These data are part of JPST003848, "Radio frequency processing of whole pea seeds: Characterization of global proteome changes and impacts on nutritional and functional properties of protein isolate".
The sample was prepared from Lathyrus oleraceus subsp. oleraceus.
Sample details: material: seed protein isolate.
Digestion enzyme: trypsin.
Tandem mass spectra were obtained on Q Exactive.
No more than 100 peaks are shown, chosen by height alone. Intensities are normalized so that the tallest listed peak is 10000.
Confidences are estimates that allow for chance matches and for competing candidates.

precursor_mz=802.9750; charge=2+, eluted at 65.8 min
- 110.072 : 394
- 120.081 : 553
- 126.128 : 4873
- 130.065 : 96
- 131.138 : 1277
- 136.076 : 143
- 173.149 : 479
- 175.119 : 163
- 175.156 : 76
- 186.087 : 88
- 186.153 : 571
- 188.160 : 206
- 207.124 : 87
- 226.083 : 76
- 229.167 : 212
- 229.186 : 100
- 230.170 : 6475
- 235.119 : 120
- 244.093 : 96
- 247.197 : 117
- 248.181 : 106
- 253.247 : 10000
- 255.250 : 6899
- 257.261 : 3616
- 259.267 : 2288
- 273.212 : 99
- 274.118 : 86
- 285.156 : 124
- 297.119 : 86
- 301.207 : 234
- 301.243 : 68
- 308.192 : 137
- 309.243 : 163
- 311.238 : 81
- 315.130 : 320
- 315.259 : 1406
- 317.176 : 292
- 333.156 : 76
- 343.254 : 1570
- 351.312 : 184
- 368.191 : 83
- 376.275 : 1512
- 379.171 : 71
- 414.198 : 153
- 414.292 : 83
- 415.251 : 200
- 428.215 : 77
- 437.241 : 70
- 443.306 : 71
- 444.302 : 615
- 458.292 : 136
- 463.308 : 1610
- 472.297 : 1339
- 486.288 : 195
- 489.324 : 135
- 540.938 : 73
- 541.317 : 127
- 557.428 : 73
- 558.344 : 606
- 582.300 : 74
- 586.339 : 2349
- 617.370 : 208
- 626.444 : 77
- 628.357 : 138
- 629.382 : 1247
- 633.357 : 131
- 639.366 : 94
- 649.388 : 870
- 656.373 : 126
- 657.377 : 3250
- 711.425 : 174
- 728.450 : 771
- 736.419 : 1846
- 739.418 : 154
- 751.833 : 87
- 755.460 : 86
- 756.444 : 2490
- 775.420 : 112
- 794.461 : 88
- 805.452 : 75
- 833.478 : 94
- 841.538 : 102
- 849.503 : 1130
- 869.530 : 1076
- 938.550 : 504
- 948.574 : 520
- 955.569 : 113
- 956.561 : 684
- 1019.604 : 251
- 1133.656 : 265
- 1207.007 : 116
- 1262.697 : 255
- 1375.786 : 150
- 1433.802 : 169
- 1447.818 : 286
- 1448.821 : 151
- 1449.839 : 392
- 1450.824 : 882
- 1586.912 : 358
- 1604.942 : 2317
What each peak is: 376.28: y1 +K[TMT6plex], 463.31: y2 +S, 649.39: y3 +W, 736.42: y4 +S, 849.50: y5 +L, 948.57: y6 +V, 1019.60: y7 +A, 1133.66: y8 +N, 1262.70: y9 +E, 343.25: b1 +[TMT6plex]-L, 472.30: b2 +E, 586.34: b3 +N, 657.38: b4 +A, 756.44: b5 +V, 869.53: b6 +L, 956.56: b7 +S, 639.37: b4-18, 739.42: b5-17, 938.55: b7-18, 315.26: a1, 444.30: a2, 558.34: a3, 629.38: a4, 728.45: a5, 841.54: a6, 794.46: p-17^2+, 1604.94: p, 285.16: NAV internal, 297.12: ENA-18 internal, 315.13: ENA internal, 414.20: ENAV internal, 230.17: whole tag, 126.13: reporter, 131.14: reporter
Shortlist:
- [TMT6plex]-LENAVLSWSK[TMT6plex] (confident)
Modified residues: a TMT 6/10/11-plex tag on the N-terminus and a TMT 6/10/11-plex tag on K10 | Theoretical neutral mass: 1603.9339 Da | Intensity explained: 56% | Protein: Sucrose-phosphate synthase (KIW84_041248, A0A9D4X7K4) | Species: Pisum sativum | Neutral mass: 1603.935 Da | Residues whose order the peaks leave open: none